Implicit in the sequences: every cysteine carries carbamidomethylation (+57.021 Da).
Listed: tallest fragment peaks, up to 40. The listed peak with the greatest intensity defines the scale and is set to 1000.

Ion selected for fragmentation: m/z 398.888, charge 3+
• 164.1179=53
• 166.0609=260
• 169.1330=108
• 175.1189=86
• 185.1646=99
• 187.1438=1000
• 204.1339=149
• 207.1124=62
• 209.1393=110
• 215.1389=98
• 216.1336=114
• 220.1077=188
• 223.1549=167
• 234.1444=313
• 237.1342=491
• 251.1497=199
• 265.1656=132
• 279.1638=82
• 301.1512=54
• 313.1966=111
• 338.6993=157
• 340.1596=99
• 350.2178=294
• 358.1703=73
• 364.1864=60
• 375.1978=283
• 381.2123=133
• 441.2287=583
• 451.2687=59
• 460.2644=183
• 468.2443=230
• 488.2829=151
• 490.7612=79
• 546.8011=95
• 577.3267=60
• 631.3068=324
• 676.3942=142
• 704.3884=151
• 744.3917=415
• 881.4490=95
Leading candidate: TLVHLYSFSK
Certainty: confident
Calculated monoisotopic mass: 1193.6445 Da
Share of listed intensity explained: 63%
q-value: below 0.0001
Order taken from the database: T1-L2, S9-K10
Assigned peaks:
  187.14 a2
  209.14 internal VH-CO
  215.14 b2
  216.13 y2-H2O
  223.15 internal HL-CO
  234.14 y2
  237.13 internal VH
  251.15 internal HL
  350.22 internal LVH
  364.19 y3-NH3
  381.21 y3
  441.23 y7++
  451.27 b4
  468.24 y4
  490.76 y8++
  631.31 y5
  744.39 y6
  881.45 y7
Another precursor seems to contribute: VGRFPFIGNGK, charge 3, m/z 397.89; its peaks: y2 204.13, b3 313.20, y4 375.20, b4 460.26, y5 488.28, b6 704.39

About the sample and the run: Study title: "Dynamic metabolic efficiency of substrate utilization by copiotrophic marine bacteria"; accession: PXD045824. Species in the dataset: Alteromonas macleodii and Ruegeria pomeroyi DSS-3. Experimental condition: strain: DSS-3; material: cells; medium: acetate. Proteolysis was carried out with trypsin. Recorded on Orbitrap Fusion.